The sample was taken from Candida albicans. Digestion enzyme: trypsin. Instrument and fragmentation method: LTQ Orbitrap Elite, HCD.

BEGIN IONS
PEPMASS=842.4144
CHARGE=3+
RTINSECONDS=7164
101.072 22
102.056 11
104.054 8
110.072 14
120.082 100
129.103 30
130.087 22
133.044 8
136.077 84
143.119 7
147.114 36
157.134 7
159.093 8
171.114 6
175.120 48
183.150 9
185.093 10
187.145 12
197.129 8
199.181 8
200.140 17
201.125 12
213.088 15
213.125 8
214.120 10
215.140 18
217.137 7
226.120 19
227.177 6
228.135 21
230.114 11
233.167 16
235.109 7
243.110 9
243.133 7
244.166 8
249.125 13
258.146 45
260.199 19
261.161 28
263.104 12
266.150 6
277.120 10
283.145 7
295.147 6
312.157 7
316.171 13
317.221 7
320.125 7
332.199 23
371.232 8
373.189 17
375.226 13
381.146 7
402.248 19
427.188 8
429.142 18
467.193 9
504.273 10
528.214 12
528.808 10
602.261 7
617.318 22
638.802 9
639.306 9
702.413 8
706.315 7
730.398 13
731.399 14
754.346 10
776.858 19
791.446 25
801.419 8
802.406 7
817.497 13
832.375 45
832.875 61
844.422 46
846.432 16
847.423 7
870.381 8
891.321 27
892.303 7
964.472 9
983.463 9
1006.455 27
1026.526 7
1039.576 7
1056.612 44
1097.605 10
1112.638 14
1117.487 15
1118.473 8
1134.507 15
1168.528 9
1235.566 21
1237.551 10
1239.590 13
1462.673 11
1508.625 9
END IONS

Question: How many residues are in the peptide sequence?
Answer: It has 22 residues.

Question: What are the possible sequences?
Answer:
  SGLLTSNQYVNLTQC(+57.02)DNLEDLK	almost certain, 99%

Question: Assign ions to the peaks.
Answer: y1+ at 147.11 | y2+ at 260.20 | y3+ at 375.23 | y4+ at 504.27 | y6+ at 731.40 | y7+ at 846.43 | y8+ at 1006.46 | y9+ at 1134.51 | y10+ at 1235.57 | y12+ at 1462.67 | b3+ at 258.15 | b4+ at 371.23 | b8+ at 801.42 | b9+ at 964.47 | y1-H2O+ at 129.10 | y1-NH3+ at 130.09 | y9-NH3+ at 1117.49 | Q immonium at 101.07 | E immonium at 102.06 | C(cam) immonium at 133.04 | Y immonium at 136.08

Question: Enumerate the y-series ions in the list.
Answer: y1, y2, y3, y4, y6, y7, y8, y9, y10 and y12.

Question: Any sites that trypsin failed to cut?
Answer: No missed sites.

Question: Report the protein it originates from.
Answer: V-type proton ATPase subunit (VMA6, A0A1D8PKX3), residues 22 to 43.